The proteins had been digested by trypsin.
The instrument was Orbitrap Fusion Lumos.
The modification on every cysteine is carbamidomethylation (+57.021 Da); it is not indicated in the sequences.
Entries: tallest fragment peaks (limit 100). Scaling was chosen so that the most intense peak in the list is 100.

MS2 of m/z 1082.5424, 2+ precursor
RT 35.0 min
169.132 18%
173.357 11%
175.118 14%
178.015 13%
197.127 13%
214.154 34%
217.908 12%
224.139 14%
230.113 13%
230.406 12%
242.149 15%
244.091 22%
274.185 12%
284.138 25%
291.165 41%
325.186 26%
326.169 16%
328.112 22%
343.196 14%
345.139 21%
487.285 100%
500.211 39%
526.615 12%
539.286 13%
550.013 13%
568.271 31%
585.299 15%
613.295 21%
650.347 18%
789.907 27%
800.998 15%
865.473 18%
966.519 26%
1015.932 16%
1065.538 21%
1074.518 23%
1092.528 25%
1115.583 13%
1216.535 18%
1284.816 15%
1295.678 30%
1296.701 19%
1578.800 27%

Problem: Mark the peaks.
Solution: y3 at 291.165, y5 at 487.285, y6 at 650.347, y8 at 865.473, y9 at 966.519, y12 at 1295.678, y14 at 1578.800, y14++ at 789.907, b2 at 242.149, b3 at 343.196, b2-H2O at 224.139, b3-H2O at 325.186, b3-NH3 at 326.169, b5-H2O at 568.271, a2 at 214.154, internal PV-CO at 169.132, internal PV at 197.127, internal TQ at 230.113, internal QD at 244.091, internal PW at 284.138, internal TQD at 345.139, internal DPWT at 500.211, internal PWTDI at 613.295

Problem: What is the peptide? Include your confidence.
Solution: QLTQDPWTDITSKYPVGSK, probability 0.99